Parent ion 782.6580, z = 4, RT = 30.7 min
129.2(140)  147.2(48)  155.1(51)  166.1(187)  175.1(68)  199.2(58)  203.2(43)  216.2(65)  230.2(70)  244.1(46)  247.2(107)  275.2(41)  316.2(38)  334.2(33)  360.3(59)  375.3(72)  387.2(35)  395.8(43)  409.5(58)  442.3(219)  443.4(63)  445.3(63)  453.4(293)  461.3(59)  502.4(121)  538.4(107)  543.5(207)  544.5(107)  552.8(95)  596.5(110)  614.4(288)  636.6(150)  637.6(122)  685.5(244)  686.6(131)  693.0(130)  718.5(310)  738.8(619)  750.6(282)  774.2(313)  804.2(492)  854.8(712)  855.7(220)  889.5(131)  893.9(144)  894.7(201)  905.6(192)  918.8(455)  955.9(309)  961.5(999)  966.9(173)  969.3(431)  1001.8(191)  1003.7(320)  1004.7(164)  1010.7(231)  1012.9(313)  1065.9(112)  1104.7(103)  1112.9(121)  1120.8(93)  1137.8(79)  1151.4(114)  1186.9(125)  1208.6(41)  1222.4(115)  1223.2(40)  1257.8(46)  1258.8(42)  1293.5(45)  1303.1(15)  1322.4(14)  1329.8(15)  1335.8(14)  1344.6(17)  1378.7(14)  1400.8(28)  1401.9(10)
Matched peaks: 961.5 [y29^3+]; 854.8 [y18^2+]; 738.8 [y16^2+]; 804.2 [y17^2+]; 918.8 [y19^2+]; 969.3 [y20^2+]; 1003.7 [b9]; 1012.9 [y21^2+]; 614.4 [y6]; 685.5 [y7]; 1010.7 [y30^3+]; 442.3 [y4]; 543.5 [y5]; 1004.7 [b9 iso1]; 889.5 [b8]; 686.6 [y7 iso1]; 1186.9 [b23^2+]; 502.4 [b9^2+]; 1222.4 [b24^2+]; 1151.4 [b22^2+]; 596.5 [b11^2+ or y6-H2O]; 247.2 [b2]; 1104.7 [b10]; 552.8 [b10^2+]; 1137.8 [y13]; 175.1 [y1]; 445.3 [b8^2+]; 443.4 [y4 iso1]; 360.3 [b6^2+]; 1257.8 [b25^2+]; 1293.5 [b26^2+]; 316.2 [b3-H2O]; 334.2 [b3]
Matches:
  VM[Oxidation]STQRVANTSTQTMGPR[Dimethyl]PAAAAAAATPAVR [moderate]

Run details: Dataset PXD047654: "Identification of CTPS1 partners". The sample under study is from Homo sapiens. Recorded for this sample: strain: HEK293T; material: cells; extract: GFP-Trap immunoprecipitate, on-bead tryptic digest. Protease: trypsin. Instrument used: Orbitrap Fusion. Fragmentation used: HCD. Fragments were measured at unit resolution, so match them within 0.5 m/z.